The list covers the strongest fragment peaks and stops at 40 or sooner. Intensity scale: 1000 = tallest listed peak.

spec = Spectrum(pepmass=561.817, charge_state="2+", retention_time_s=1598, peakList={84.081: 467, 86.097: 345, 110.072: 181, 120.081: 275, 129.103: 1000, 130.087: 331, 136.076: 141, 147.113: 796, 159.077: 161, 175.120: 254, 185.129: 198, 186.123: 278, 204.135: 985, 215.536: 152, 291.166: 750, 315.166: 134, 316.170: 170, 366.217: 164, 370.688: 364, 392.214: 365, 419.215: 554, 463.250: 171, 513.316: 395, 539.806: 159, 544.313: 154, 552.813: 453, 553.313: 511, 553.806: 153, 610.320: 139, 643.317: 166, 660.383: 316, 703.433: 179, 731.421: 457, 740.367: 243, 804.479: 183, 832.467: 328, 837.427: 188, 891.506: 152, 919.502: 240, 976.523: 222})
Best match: RGTVVFATSGK
Confidence: very high, 99%
Close rivals: -
PTMs: none; Formula: C49H83N15O15; Theoretical neutral mass: 1121.6193 Da; Explained intensity: 70%; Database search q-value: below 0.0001; Source protein: peptidylprolyl isomerase (Esi_0074_0004, D8LSI0); Protein's organism: Ectocarpus siliculosus; Measured neutral mass: 1121.619 Da; Order taken from the database: R1-V5
Peak identities: 147.113 = y1, 204.135 = y2, 291.166 = y3, 392.214 = y4, 463.250 = y5, 610.320 = y6, 513.316 = b5, 660.383 = b6, 731.421 = b7, 366.217 = b7²⁺, 832.467 = b8, 919.502 = b9, 976.523 = b10, 129.103 = y1-H2O, 130.087 = y1-NH3, 186.123 = y2-H2O, 891.506 = a9, 552.813 = prec-H2O²⁺, 159.077 = GT internal, 84.081 = K-NH3 immonium, 120.081 = F immonium, 553.313 = prec-H2O²⁺ M+1

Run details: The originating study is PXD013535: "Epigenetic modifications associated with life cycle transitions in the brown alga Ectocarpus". The sample was obtained from Ectocarpus siliculosus. Sample conditions: strain: Ec32; material: histones from isolated nuclei; extract: acid-extracted histones, SDS-PAGE gel band, protease digest. Enzyme used for proteolysis: trypsin. The mass spectrometer used was Q Exactive HF-X, with HCD as the fragmentation method.